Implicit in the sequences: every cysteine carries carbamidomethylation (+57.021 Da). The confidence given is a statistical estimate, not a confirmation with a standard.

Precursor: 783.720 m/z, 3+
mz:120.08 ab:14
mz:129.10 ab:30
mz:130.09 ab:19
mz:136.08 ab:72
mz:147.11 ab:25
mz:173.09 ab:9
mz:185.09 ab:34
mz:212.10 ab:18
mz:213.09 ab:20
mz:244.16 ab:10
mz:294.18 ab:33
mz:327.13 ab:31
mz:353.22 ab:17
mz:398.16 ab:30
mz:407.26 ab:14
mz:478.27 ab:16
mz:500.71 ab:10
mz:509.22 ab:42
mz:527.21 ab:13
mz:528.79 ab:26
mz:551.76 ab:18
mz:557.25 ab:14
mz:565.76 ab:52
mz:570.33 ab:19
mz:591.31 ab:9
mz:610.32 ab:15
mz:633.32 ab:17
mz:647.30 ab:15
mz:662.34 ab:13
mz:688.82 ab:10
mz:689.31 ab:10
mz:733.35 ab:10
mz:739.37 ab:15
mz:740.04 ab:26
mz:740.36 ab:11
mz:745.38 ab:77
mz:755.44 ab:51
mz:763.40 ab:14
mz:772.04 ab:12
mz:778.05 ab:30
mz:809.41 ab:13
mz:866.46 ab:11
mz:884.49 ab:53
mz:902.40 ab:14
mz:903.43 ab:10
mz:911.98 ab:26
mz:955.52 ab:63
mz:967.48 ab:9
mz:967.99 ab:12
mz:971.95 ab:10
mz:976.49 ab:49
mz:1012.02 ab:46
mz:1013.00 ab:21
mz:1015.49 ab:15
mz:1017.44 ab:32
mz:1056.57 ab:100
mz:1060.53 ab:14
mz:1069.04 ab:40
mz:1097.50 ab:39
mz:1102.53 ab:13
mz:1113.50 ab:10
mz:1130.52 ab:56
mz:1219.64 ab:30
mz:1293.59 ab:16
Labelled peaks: 147.11 = y1 +K; 294.18 = y2 +F; 407.26 = y3 +I; 570.33 = y4 +Y; 755.44 = y6 +GK; 884.49 = y7 +E; 955.52 = y8 +A; 478.27 = y8^2+; 1056.57 = y9 +T; 528.79 = y9^2+; 1219.64 = y10 +Y; 610.32 = y10^2+; 911.98 = y15^2+; 976.49 = y16^2+ +E; 1012.02 = y17^2+ +A; 1069.04 = y18^2+ +N; 745.38 = y19^3+ +P; 213.09 = b2 +DP; 327.13 = b3 +N; 398.16 = b4 +A; 527.21 = b5 +E; 1017.44 = b9; 509.22 = b9^2+; 1130.52 = b10 +L; 565.76 = b10^2+; 1293.59 = b11 +Y; 647.30 = b11^2+; 971.95 = b17^2+; 129.10 = y1-H2O; 130.09 = y1-NH3; 967.99 = y16-NH3^2+; 1060.53 = y18-NH3^2+; 500.71 = b9-NH3^2+; 1113.50 = b10-NH3; 557.25 = b10-NH3^2+; 688.82 = b12-H2O^2+; 689.31 = b12-NH3^2+; 185.09 = a2; 1102.53 = a10; 778.05 = prec-NH3^3+; 173.09 = internal TA; 212.10 = internal PN; 120.08 = imm(F); 136.08 = imm(Y)
Suggested sequence: DPNAEGRYNLYTAEGKYIFK 99%
Share of listed intensity explained: 81%
Order taken from the database: G6-N9, G15-K16

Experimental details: The sample derives from Homo sapiens. For digestion, trypsin was used. The fragmentation method was HCD.